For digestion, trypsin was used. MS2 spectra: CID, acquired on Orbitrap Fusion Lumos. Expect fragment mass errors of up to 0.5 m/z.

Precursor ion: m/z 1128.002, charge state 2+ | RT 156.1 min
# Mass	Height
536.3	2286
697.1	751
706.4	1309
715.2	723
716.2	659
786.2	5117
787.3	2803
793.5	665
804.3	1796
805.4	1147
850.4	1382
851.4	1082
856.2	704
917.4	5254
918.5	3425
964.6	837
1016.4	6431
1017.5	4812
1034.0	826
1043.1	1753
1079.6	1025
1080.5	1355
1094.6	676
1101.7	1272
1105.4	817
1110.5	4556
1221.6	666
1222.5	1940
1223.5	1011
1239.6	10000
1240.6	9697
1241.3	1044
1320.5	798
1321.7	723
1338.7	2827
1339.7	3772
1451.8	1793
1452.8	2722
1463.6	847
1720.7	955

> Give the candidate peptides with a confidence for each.
(+42.01)-EEEDSTALVC(+57.02)DNGSGLC(+57.02)K(+229.16)
Conf.: 0.99
Not ruled out: none in contention

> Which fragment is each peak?
1239.6 y9; 1240.6 y9 isotope; 1016.4 b9; 917.4 b8; 786.2 b7-H2O; 1017.5 b9 isotope; 918.5 b8 isotope; 1338.7 y10; 787.3 b7-H2O isotope; 536.3 y2; 1222.5 y9-NH3; 804.3 b7; 1451.8 y11; 850.4 y6; 706.4 y4; 805.4 b7 isotope; 1079.6 y8; 1223.5 y9-NH3 isotope; 964.6 y7; 1320.5 y10-H2O; 715.2 b6-H2O; 856.2 y14 2+; 1221.6 y9-H2O; 793.5 y5

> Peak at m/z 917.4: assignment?
Ion: b8. m/z: 917.4. Corresponds to the first 8 residues (EEEDSTAL), charge 1+.

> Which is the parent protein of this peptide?
Actin, aortic smooth muscle (Acta2, P62738), residues 3 to 20 (shared; other genes: 2).